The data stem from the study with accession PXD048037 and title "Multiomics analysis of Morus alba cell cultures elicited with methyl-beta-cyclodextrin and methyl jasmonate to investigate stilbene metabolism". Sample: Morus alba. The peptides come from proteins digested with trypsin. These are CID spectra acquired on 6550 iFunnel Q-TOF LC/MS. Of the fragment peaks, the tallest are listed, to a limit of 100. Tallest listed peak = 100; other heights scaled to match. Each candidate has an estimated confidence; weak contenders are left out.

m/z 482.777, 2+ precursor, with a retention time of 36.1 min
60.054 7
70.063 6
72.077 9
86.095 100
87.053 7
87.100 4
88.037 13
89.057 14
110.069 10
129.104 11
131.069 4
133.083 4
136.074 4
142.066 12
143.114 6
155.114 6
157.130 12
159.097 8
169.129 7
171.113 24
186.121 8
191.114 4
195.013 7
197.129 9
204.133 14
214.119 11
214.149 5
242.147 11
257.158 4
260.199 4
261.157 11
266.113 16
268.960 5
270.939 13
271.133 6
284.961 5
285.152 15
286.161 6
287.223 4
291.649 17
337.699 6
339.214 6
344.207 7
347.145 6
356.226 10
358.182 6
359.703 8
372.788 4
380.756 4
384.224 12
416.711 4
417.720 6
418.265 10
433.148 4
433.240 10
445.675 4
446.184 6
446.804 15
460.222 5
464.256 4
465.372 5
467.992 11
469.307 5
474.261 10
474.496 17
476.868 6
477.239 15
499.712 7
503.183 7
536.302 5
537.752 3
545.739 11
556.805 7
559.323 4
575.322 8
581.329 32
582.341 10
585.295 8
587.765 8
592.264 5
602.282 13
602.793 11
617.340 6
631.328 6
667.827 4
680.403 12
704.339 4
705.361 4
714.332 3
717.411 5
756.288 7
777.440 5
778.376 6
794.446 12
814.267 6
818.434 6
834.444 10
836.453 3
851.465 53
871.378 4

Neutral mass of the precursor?
963.539 Da, i.e. (m/z − 1.00728) × 2.

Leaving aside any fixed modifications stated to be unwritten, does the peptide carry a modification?
Nope.

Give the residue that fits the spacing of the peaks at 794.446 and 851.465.
A difference of 57.019 is observed; it matches glycine (G), residue mass 57.021.

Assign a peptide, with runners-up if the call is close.
IGYVNTGLK, probability 0.98

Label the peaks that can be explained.
86.095: immonium L/I
87.100: immonium L/I isotope
129.104: y1-H2O
136.074: immonium Y
171.113: b2
260.199: y2
417.720: y8-NH3++
418.265: y4
433.240: b4
474.261: prec-NH3++
705.361: b7
794.446: y7
818.434: b8
834.444: y8-NH3
851.465: y8

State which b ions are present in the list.
b2, b4, b7 and b8.